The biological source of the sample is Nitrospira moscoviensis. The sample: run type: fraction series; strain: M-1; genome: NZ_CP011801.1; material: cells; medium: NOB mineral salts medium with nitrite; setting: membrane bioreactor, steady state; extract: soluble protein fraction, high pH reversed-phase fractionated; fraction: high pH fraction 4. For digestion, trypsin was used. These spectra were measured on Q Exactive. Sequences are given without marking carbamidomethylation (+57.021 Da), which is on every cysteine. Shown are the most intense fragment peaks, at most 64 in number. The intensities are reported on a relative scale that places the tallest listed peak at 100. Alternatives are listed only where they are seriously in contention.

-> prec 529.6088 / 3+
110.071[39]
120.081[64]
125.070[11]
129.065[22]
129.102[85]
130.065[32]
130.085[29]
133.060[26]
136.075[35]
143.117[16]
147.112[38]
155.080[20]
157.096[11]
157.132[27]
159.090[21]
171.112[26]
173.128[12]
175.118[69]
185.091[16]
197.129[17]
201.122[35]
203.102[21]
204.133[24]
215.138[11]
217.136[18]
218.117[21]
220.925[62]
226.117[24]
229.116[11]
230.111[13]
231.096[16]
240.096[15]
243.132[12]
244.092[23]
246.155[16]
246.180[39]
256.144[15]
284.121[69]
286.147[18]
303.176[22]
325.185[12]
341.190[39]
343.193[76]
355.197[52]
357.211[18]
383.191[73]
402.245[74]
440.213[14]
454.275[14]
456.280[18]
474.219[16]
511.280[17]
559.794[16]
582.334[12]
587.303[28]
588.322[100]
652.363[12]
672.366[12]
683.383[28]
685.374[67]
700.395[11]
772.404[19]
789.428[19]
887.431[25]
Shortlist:
  TEKDLIDSPWVQR, 0.99
Theoretical neutral mass: 1585.8100 Da; Precursor mass error: -3.4 ppm; Bonds covered: 10 of 12; Source protein: HD/PDEase domain-containing protein (NITMOv2_3545, A0A0K2GH56); Protein positions: 40-52; Species: Nitrospira moscoviensis
Identified fragments: 588.32 [y4], 343.19 [y5²⁺], 402.25 [y3], 175.12 [y1], 685.37 [y5], 587.30 [b5], 887.43 [y7], 303.18 [y2], 203.10 [a2], 159.09 [imm W], 772.40 [y6], 286.15 [y2-NH3], 357.21 [int. KDL], 231.10 [b2], 474.22 [b4]